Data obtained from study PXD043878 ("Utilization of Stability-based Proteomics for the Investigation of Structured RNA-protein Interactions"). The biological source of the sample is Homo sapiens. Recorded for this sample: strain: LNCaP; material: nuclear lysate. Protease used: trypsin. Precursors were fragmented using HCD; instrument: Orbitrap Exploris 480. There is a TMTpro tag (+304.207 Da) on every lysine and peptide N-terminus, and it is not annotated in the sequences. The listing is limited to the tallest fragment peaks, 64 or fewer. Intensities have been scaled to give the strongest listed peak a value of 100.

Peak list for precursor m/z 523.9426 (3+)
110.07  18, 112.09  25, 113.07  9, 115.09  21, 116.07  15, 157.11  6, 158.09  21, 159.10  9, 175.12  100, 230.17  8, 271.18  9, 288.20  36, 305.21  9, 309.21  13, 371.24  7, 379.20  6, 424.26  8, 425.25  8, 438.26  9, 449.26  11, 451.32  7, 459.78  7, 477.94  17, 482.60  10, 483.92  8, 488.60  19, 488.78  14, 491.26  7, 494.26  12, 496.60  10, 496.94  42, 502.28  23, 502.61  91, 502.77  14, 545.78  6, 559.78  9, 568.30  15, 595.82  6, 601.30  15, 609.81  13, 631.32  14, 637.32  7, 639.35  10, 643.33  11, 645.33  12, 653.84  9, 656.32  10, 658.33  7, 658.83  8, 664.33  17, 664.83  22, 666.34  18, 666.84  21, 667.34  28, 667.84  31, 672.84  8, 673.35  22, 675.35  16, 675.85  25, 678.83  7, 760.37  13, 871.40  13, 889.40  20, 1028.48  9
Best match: RREEEMM(+15.99)IR (fair, 80%); or RREEEM(+15.99)MIR (speculative, 15%)
Protein match: Splicing factor, proline- and glutamine-rich (SFPQ, P23246); Location: 573-581; Protein's organism: Homo sapiens
Fragment annotation for the first candidate:
- 112.09: imm R-NH3
- 157.11: y1-H2O
- 158.09: y1-NH3
- 175.12: y1
- 271.18: y2-NH3
- 288.20: y2
- 305.21: cleaved tag
- 309.21: b2 2+
- 371.24: y3-CH4SO
- 438.26: b4 2+
- 494.26: b5-NH3 2+
- 502.28: y4-CH4SO
- 502.61: precursor-CH4SO 3+
- 502.77: b5 2+
- 559.78: b6-NH3 2+
- 568.30: b6 2+
- 631.32: y5-CH4SO
- 760.37: y6-CH4SO